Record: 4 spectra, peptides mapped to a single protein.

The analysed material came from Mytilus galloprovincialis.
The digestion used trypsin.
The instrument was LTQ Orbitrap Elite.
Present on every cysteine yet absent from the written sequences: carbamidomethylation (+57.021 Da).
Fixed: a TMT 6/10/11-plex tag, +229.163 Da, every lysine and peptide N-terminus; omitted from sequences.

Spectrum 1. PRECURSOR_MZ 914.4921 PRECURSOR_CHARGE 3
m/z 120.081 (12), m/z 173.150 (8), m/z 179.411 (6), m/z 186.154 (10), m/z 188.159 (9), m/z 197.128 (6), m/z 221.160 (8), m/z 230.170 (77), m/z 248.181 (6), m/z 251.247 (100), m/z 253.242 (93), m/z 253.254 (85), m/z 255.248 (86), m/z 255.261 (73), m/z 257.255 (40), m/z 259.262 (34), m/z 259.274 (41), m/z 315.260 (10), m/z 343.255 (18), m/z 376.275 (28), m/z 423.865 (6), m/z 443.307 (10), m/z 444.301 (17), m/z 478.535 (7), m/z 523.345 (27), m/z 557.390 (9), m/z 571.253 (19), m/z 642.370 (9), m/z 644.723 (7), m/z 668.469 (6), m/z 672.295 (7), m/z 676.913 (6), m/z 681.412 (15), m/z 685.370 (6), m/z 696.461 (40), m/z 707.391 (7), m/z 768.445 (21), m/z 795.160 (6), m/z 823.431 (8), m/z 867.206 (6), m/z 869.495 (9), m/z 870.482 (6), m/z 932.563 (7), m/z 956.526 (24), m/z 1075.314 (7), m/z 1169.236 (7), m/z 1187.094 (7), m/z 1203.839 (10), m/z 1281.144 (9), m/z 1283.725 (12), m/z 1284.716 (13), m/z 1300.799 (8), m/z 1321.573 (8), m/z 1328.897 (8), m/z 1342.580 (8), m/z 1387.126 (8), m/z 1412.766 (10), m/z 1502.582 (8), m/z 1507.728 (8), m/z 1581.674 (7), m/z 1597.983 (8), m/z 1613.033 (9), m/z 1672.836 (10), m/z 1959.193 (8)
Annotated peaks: 376.275 -> y1, 523.345 -> y2, 681.412 -> y4, 768.445 -> y5, 869.495 -> y6, 956.526 -> y7, 343.255 -> b1, 444.301 -> b2, 557.390 -> b3, 1283.725 -> b9, 642.370 -> b9++, 1412.766 -> b10, 1672.836 -> b12, 696.461 -> b4-NH3, 315.260 -> a1, 571.253 -> internal PPFND, 120.081 -> imm(F), 230.170 -> cleaved tag
Assignment: ITIRPPFNDEMELSTSGTFK - 0.99

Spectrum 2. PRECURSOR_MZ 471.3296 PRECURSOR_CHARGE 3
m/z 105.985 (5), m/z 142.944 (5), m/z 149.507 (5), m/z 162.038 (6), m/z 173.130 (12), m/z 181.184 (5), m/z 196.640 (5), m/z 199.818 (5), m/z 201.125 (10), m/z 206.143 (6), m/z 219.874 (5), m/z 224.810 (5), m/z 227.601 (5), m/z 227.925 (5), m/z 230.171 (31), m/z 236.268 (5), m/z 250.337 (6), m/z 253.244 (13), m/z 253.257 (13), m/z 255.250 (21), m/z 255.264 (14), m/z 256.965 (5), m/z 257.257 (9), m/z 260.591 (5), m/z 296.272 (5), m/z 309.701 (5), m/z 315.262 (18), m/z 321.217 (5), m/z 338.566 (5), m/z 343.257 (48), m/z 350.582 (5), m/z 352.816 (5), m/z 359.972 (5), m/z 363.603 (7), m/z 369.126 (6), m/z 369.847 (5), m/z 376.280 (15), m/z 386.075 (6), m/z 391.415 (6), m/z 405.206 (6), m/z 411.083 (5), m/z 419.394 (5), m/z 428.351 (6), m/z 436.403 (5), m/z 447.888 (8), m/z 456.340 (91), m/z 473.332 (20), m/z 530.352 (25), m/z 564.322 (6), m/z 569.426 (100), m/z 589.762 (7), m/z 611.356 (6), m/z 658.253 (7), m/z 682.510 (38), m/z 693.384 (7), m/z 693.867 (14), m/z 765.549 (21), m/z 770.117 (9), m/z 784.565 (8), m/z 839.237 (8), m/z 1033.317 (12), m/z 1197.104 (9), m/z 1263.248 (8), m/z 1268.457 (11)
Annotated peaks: 376.280 -> y1, 473.332 -> y2, 530.352 -> y3, 343.257 -> b1, 456.340 -> b2, 569.426 -> b3, 682.510 -> b4, 765.549 -> b5-H2O, 315.262 -> a1, 428.351 -> a2, 173.130 -> internal TV-CO, 201.125 -> internal TV, 230.171 -> cleaved tag
Assignment: LILLTVGPK - 0.99

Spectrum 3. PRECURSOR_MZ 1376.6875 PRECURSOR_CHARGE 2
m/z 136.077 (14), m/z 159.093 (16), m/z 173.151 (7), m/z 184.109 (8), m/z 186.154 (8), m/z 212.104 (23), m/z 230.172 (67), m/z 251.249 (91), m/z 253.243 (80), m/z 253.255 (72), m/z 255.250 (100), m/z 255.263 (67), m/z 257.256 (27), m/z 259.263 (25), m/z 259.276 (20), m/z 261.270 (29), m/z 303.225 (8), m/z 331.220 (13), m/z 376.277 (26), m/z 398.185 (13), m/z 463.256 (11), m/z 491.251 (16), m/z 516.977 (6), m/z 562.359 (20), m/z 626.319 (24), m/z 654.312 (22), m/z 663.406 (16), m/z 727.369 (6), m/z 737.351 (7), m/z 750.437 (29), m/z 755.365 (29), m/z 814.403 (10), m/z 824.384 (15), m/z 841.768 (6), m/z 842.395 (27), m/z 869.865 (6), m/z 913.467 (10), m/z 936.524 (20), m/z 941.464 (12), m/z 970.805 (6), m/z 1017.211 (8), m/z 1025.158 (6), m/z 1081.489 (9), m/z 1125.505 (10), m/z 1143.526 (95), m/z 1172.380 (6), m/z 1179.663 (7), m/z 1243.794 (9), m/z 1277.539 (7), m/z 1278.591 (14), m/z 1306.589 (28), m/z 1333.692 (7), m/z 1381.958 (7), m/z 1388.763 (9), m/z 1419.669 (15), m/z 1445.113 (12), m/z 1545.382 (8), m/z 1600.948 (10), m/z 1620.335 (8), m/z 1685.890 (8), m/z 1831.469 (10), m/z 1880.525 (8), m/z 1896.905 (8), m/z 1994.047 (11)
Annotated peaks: 376.277 -> y1, 562.359 -> y2, 663.406 -> y3, 750.437 -> y4, 936.524 -> y5, 1333.692 -> y8, 331.220 -> b1, 491.251 -> b2, 654.312 -> b3, 755.365 -> b4, 842.395 -> b5, 941.464 -> b6, 1143.526 -> b8, 1306.589 -> b9, 1419.669 -> b10, 737.351 -> b4-H2O, 824.384 -> b5-H2O, 1125.505 -> b8-H2O, 303.225 -> a1, 463.256 -> a2, 626.319 -> a3, 727.369 -> a4, 814.403 -> a5, 913.467 -> a6, 1278.591 -> a9, 398.185 -> internal PNW, 136.077 -> imm(Y), 159.093 -> imm(W), 230.172 -> cleaved tag
Assignment: TCYTSVSDYLPNWWSTWK - 0.99

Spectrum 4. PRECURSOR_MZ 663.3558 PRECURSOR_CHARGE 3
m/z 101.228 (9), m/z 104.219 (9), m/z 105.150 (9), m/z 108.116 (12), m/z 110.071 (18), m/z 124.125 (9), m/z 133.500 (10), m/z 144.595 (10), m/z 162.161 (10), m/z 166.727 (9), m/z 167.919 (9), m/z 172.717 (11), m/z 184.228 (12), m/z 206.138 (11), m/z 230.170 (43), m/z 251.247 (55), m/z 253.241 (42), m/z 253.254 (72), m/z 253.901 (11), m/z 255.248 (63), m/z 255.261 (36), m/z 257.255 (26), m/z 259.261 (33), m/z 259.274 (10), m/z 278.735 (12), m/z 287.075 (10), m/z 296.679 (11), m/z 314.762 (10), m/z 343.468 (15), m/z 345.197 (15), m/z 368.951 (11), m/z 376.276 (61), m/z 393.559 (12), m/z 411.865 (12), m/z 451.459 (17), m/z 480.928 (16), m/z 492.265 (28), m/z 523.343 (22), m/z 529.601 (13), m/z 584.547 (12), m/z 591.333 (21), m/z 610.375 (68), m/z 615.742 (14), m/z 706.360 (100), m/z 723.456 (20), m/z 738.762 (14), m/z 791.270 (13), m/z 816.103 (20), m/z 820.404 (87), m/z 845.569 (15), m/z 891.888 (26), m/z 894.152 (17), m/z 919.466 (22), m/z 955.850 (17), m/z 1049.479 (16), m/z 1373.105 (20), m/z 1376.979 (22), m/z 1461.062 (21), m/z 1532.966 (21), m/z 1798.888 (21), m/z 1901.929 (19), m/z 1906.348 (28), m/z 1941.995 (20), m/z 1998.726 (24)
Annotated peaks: 376.276 -> y1, 523.343 -> y2, 610.375 -> y3, 723.456 -> y4, 345.197 -> b1, 492.265 -> b2, 591.333 -> b3, 706.360 -> b4, 820.404 -> b5, 919.466 -> b6, 230.170 -> cleaved tag
Assignment: DFVDNVASGMLSFK - 0.99

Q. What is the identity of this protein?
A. VWFD domain-containing protein (MGAL_10B075027, A0A8B6DL53).